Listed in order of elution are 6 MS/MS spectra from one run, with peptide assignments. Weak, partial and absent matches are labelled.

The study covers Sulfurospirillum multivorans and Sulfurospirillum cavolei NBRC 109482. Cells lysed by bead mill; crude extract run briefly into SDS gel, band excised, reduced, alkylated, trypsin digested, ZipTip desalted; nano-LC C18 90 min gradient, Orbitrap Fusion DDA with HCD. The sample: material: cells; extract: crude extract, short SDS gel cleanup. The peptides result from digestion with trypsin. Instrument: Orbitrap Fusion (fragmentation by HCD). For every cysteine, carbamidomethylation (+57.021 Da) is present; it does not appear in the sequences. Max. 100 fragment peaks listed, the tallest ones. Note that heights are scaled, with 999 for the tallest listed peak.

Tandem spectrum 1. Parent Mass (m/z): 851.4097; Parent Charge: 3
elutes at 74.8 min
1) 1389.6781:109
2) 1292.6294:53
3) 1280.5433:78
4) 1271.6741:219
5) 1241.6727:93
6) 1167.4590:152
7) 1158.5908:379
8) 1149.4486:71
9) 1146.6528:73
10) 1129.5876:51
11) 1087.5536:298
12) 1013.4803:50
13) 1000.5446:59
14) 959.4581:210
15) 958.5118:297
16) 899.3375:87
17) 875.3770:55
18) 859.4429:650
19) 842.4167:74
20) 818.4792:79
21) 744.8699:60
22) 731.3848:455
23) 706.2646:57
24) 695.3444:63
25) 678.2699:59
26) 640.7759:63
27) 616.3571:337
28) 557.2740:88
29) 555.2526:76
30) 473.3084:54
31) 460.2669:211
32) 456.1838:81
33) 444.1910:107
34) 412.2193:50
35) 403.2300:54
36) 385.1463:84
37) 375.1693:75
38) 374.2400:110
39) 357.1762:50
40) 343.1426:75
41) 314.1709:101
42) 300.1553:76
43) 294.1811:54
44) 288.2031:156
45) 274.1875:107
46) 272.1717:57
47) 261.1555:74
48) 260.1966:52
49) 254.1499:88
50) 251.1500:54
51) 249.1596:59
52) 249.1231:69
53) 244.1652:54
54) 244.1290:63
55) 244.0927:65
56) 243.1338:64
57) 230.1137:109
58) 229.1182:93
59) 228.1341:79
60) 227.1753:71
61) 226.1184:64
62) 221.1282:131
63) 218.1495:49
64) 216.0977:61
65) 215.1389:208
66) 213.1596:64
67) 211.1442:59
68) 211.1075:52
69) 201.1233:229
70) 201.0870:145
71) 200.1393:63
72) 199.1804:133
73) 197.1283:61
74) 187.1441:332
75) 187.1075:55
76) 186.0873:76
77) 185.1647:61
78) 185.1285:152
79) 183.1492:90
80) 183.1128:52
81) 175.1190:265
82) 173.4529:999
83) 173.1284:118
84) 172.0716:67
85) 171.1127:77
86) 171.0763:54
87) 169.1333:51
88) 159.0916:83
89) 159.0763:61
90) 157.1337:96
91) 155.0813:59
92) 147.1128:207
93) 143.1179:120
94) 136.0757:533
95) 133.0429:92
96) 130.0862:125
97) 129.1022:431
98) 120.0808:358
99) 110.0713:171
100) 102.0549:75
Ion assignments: {"y1": 175.12, "y2": 274.19, "y3": 460.27, "y5": 616.36, "b2": 215.14, "b3": 375.17, "b2-H2O": 197.13, "a2": 187.14, "imm(E)": 102.05, "imm(C(cam))": 133.04, "imm(W)": 159.09}
Possible peptides:
1) TICTSCSVGCGVIAEVQNGVWVR, probability 45%

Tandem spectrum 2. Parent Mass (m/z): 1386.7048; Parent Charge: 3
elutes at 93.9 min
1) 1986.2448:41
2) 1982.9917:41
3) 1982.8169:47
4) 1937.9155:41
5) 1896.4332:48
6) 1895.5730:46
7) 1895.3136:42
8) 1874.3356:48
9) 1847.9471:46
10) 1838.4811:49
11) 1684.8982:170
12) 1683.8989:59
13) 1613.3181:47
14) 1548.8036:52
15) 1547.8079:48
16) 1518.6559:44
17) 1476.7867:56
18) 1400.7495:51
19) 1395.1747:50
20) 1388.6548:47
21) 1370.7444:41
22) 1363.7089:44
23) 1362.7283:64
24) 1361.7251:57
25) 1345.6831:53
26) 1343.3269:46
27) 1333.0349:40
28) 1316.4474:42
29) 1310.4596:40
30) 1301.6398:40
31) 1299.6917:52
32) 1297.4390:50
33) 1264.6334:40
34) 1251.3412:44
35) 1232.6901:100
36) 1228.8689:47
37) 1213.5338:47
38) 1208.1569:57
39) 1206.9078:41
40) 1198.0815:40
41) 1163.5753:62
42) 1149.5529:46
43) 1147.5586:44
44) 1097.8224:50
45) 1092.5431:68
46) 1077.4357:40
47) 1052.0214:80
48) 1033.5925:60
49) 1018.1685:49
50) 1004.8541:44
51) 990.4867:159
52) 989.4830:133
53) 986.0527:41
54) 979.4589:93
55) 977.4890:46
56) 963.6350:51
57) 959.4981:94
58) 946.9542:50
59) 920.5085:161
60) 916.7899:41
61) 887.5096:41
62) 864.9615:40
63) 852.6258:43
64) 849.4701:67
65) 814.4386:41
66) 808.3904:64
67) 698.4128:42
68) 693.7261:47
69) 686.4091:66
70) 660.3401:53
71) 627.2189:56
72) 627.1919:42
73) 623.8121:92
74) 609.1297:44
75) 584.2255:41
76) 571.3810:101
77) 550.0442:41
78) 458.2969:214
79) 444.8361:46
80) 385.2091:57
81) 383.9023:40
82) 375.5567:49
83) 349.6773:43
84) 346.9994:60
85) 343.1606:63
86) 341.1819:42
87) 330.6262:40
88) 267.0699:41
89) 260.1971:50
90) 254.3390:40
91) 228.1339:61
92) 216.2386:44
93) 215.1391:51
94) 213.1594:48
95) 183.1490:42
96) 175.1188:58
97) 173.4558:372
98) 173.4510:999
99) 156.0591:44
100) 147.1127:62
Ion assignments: -
Possible peptides: none found

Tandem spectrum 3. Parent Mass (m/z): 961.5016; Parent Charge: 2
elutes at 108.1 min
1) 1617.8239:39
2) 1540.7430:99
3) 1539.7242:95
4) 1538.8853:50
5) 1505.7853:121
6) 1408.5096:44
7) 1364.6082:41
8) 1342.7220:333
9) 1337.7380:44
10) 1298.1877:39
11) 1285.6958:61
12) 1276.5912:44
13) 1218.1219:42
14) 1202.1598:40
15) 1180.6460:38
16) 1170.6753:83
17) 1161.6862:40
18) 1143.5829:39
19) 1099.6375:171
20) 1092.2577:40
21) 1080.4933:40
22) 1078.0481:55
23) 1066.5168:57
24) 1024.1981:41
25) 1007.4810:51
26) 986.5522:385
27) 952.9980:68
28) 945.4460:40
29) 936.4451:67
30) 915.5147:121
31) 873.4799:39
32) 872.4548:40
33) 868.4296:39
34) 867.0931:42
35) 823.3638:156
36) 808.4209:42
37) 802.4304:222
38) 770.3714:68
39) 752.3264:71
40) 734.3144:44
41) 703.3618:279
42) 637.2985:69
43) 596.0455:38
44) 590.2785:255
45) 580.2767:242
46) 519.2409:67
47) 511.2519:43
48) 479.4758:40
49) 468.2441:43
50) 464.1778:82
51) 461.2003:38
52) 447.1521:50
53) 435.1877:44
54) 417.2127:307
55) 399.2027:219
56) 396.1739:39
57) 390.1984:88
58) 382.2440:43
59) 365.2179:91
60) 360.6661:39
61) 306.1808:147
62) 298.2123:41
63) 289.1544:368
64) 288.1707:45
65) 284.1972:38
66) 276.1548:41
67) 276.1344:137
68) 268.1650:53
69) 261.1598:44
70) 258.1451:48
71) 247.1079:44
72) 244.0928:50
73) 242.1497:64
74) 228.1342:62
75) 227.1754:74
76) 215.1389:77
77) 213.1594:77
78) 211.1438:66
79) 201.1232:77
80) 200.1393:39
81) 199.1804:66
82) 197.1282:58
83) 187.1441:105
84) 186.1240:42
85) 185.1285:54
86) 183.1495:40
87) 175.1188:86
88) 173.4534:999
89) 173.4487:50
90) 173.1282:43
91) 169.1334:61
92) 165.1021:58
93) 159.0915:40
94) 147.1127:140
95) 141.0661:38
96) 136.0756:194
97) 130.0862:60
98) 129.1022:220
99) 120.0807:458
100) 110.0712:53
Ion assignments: -
Possible peptides: unassigned

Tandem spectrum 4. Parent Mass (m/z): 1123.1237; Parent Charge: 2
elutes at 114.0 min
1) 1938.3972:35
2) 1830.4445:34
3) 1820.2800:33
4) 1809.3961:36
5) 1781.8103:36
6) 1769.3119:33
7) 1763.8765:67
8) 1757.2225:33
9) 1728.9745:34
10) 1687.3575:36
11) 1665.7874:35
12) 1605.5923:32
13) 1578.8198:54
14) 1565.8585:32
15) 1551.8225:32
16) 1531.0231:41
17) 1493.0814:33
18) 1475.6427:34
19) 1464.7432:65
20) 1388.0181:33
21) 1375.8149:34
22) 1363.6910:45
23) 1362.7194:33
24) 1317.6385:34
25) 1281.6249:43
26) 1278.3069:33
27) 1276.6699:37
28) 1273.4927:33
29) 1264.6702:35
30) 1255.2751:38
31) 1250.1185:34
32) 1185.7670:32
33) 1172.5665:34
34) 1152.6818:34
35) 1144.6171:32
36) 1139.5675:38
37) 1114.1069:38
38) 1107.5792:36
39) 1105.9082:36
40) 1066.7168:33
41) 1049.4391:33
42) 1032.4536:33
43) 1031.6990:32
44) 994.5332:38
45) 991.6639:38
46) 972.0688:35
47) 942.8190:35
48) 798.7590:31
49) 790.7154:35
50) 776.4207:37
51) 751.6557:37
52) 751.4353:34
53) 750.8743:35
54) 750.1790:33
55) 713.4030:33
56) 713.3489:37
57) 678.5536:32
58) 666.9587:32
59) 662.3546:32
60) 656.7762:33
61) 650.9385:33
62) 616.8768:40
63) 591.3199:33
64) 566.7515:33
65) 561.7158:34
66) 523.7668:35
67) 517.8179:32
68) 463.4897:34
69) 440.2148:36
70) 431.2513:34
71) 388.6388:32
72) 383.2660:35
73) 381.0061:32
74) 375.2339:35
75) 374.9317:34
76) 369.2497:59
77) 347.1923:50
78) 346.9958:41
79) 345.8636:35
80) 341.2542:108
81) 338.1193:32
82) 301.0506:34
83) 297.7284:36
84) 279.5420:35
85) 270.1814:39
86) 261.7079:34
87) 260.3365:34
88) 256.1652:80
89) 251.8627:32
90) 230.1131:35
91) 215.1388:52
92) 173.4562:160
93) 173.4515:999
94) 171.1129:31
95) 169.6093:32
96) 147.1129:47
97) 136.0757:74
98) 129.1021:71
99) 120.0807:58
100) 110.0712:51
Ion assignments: -
Possible peptides: unassigned

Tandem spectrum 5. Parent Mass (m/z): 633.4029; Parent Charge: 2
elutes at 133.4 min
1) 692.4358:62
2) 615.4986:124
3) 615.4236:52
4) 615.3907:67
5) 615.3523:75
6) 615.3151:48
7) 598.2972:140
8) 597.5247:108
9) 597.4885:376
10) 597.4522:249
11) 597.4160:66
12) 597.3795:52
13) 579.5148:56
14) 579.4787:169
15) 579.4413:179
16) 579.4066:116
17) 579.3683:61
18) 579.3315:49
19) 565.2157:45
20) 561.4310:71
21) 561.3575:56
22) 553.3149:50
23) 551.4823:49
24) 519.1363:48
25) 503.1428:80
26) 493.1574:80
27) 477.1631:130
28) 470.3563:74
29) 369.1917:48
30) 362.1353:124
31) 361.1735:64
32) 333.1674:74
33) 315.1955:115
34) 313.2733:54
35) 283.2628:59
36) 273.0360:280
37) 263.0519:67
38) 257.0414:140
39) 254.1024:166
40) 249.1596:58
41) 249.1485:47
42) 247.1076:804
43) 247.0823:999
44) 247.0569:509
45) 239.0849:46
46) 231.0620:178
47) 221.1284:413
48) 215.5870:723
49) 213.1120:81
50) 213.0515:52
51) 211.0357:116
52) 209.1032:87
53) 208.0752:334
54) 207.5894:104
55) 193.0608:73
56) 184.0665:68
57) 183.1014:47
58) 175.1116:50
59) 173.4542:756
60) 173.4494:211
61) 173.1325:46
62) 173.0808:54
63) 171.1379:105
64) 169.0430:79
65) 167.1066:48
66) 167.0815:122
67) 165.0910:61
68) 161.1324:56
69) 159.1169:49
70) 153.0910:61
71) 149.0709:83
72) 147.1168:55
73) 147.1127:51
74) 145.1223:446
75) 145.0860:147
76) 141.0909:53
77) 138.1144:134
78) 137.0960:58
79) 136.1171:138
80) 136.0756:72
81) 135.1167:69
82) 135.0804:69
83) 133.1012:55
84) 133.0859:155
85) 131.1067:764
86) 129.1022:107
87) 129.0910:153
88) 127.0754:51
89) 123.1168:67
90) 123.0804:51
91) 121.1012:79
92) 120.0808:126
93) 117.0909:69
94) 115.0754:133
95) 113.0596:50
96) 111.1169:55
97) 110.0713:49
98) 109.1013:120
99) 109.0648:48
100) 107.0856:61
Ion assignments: -
Possible peptides: none found

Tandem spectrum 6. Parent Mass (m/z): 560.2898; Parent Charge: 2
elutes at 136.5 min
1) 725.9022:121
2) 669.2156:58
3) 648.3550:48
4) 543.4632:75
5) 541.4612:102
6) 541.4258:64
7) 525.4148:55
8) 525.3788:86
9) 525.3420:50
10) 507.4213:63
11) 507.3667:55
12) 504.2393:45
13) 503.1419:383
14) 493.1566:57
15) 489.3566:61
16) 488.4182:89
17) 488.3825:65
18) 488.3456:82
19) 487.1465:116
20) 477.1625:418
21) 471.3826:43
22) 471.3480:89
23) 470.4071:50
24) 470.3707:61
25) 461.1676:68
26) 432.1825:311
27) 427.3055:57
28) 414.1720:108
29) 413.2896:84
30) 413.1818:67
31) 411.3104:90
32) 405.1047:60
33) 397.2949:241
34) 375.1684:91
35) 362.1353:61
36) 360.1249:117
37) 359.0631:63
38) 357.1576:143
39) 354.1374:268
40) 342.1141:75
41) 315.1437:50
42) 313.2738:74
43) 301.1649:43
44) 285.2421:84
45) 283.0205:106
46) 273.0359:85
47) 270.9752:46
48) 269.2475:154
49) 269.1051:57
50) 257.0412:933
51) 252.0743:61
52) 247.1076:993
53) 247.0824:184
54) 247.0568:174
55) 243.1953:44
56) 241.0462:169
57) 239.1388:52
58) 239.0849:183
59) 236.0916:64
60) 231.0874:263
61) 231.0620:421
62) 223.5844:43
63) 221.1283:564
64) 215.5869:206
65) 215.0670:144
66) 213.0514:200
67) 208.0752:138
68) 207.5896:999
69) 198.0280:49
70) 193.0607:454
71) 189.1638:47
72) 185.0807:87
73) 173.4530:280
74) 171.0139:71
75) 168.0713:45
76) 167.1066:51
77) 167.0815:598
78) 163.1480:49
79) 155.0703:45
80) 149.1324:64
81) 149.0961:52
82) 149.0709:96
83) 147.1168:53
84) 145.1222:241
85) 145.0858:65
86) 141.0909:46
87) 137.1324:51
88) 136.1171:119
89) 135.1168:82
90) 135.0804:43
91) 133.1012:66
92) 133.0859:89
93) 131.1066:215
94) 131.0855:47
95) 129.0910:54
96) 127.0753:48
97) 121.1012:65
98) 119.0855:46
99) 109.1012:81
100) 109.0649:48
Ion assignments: -
Possible peptides: unidentified